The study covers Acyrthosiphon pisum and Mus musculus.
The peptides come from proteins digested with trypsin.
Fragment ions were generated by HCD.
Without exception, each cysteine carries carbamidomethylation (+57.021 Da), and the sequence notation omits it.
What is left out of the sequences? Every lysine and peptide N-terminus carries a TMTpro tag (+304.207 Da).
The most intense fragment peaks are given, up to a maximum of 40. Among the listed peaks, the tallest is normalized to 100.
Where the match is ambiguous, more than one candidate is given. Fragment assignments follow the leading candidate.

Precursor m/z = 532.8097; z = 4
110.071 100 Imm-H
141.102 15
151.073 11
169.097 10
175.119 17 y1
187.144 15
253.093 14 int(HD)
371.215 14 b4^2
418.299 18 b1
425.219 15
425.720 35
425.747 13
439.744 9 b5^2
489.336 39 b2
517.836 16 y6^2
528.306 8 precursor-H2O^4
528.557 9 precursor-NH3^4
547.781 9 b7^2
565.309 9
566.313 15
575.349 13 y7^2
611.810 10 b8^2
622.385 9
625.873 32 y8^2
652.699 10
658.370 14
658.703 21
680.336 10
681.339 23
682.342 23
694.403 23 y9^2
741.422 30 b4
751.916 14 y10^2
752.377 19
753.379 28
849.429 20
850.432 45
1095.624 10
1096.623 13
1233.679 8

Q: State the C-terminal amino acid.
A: Residue: arginine (R).

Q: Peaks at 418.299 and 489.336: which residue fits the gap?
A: Here the gap is 71.037, a match for alanine (A) with its residue mass of 71.037.

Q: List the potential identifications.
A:
#1 LAHDHTDQVIKSR | confident, 99%

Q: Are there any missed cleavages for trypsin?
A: Yes: after K11 (1 in all).

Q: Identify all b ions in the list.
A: b1, b2, b4, b5, b7 and b8.